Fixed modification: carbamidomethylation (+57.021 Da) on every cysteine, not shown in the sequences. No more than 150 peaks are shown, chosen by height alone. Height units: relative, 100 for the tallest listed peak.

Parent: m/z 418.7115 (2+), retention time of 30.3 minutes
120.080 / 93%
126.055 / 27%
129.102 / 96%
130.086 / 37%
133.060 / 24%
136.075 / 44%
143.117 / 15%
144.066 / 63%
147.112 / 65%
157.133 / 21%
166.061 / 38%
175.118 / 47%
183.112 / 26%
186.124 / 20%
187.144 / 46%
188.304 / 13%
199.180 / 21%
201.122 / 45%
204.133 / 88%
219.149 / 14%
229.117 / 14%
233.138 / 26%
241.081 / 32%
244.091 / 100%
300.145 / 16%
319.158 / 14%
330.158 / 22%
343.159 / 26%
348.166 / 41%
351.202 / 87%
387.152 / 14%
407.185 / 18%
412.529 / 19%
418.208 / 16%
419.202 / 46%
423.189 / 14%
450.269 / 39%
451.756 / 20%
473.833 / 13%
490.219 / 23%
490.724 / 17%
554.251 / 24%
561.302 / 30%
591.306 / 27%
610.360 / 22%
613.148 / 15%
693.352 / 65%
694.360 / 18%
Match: (ac)-TDQVFGK, probability 0.99
Calculated monoisotopic mass: 835.4076 Da; Precursor mass error: +1.0 ppm; Share of listed intensity explained: 47%; Backbone bonds with an ion: 5 of 6; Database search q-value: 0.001; Protein match: UDP-glucose 6-dehydrogenase (sqv-4, Q19905); Position in protein: 2-8; Observed mass: 835.408 Da
What each peak is: 120.080: immonium F, 129.102: y1-H2O, 130.086: y1-NH3, 144.066: b1, 147.112: y1, 186.124: y2-H2O, 204.133: y2, 241.081: b2-H2O, 343.159: internal DQV, 351.202: y3, 387.152: b3, 450.269: y4, 561.302: y5-NH3, 693.352: y6, 694.360: y6 isotope

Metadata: Species: Caenorhabditis elegans. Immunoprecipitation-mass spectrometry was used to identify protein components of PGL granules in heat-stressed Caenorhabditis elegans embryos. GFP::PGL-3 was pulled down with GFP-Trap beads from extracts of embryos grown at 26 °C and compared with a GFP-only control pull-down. The sample: material: embryos; treatment: heat stress (26 °C); extract: GFP-Trap immunoprecipitation. The peptides come from proteins digested with trypsin. The mass spectrometer used was Orbitrap Exploris 480, with HCD as the fragmentation method.